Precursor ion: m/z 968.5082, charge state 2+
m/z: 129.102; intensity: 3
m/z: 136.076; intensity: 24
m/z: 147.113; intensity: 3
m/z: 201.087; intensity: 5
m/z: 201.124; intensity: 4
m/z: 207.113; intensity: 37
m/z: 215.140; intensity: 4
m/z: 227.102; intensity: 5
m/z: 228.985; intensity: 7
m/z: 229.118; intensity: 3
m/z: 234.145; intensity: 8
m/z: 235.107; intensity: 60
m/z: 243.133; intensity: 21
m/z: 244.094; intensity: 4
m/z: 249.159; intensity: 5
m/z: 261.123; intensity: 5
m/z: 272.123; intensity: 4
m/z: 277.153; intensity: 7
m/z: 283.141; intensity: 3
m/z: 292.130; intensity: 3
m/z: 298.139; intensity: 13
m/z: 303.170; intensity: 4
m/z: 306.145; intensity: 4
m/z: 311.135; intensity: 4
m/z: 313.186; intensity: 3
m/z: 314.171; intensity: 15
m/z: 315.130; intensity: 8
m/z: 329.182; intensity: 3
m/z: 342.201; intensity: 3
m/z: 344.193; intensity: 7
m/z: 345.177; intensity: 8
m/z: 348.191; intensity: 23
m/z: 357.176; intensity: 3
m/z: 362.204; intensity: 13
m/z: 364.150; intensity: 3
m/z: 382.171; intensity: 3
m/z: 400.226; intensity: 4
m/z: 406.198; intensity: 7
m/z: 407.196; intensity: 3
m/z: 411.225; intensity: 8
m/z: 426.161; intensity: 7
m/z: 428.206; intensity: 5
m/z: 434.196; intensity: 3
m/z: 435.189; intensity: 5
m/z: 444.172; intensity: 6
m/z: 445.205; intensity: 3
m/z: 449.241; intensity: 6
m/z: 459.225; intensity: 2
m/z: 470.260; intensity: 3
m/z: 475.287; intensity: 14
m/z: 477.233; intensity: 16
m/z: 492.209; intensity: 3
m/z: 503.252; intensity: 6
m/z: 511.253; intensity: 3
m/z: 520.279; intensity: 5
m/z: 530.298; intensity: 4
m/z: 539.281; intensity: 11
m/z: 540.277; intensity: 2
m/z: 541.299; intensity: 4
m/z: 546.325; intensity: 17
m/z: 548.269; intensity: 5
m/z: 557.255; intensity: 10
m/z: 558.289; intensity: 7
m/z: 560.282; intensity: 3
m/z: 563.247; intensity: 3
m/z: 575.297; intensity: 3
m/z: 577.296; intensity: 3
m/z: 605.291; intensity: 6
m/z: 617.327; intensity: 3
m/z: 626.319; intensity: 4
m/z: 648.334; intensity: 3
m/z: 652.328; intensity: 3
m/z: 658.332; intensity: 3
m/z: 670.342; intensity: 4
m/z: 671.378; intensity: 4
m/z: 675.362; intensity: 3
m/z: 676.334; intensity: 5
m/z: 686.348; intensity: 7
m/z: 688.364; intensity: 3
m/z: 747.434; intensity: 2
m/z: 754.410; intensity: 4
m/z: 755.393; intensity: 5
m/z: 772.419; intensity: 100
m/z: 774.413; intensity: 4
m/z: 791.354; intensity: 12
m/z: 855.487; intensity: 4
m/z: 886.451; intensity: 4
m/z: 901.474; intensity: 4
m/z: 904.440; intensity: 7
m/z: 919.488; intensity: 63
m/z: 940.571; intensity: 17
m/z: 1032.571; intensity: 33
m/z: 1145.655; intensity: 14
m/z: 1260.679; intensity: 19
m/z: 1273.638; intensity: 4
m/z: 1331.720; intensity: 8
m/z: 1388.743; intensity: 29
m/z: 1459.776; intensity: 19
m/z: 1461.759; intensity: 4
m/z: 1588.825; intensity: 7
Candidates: no reliable match
Precursor neutral mass: 1935.002 Da

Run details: Recorded for this sample: organism: Metallosphaera javensis and Candidatus Micrarchaeota ARM-1; material: whole cells; treatment: co-culture with symbiont ARM-1. Digest: trypsin. The mass spectrometer used was Orbitrap Exploris 480, with HCD as the fragmentation method.